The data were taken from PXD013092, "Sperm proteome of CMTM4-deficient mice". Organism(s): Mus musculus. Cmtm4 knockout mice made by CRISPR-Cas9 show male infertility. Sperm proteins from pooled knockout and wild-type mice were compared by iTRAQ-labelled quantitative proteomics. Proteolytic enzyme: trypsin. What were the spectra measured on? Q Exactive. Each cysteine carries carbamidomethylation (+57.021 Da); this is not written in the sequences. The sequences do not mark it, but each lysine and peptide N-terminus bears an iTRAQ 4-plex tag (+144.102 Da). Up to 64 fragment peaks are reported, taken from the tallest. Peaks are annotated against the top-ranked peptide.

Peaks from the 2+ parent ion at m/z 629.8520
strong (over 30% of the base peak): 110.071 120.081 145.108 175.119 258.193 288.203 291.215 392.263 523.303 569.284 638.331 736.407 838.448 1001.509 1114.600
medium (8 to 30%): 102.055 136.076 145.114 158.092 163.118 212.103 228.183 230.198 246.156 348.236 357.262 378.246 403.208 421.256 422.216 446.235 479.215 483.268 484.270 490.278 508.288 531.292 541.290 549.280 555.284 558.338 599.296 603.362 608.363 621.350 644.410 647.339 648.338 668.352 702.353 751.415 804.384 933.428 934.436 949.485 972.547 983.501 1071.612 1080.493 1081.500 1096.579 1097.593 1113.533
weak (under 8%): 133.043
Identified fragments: 136.076 is Y immonium, 145.108 is cleaved tag, 230.198 is a1, 258.193 is b1, 291.215 is y1, 392.263 is y2, 421.256 is b2, 479.215 is int(YSLD), 490.278 is b3-18, 508.288 is b3, 523.303 is y3, 603.362 is b4-18, 638.331 is y4, 736.407 is b5, 751.415 is y5, 838.448 is y6, 983.501 is y7-18, 1001.509 is y7
First choice: IYSLDMTK
Probability correct: 0.99
Theoretical neutral mass: 1257.6882 Da; Precursor error: +1.0 ppm; Source protein: Beta-galactosidase-1-like protein 2 (Glb1l2, Q3UPY5); Protein's organism: Mus musculus; Order not fixed by the main ion series: none